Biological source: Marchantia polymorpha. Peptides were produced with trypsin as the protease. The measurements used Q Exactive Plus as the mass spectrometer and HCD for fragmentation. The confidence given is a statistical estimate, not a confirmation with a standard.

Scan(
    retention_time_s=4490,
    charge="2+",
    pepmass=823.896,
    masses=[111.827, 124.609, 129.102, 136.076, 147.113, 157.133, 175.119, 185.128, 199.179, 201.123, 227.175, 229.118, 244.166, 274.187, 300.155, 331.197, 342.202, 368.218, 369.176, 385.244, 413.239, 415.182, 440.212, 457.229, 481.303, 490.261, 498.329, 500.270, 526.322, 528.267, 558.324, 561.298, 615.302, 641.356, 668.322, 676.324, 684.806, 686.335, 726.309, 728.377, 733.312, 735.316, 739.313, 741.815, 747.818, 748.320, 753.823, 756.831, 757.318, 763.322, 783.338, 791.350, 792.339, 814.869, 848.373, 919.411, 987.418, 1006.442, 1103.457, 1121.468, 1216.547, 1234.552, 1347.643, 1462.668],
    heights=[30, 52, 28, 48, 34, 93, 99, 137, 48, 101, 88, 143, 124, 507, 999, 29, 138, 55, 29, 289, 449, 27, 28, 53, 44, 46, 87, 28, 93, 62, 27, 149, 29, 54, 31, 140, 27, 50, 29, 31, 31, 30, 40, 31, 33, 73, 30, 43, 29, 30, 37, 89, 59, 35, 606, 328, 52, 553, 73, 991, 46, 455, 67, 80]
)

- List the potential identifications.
  IADLLDSAGDDATDVR
Confidence: 99%

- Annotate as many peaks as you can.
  {"157.133": "a2", "175.119": "y1", "185.128": "b2", "199.179": "internal-LL-CO", "201.123": "internal-DL-CO", "227.175": "internal-LL", "229.118": "internal-DL", "274.187": "y2", "300.155": "b3", "342.202": "internal-DLL", "385.244": "a4", "413.239": "b4", "457.229": "internal-DLLD", "490.261": "y4", "498.329": "a5", "526.322": "b5", "561.298": "y5", "641.356": "b6", "676.324": "y6", "728.377": "b7", "791.350": "y7", "848.373": "y8", "919.411": "y9", "1006.442": "y10", "1103.457": "y11-H2O", "1121.468": "y11", "1216.547": "y12-H2O", "1234.552": "y12", "1347.643": "y13", "1462.668": "y14"}

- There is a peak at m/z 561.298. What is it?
  What appears at m/z 561.298 is y5, namely the last 5 residues (ATDVR), charge 1+.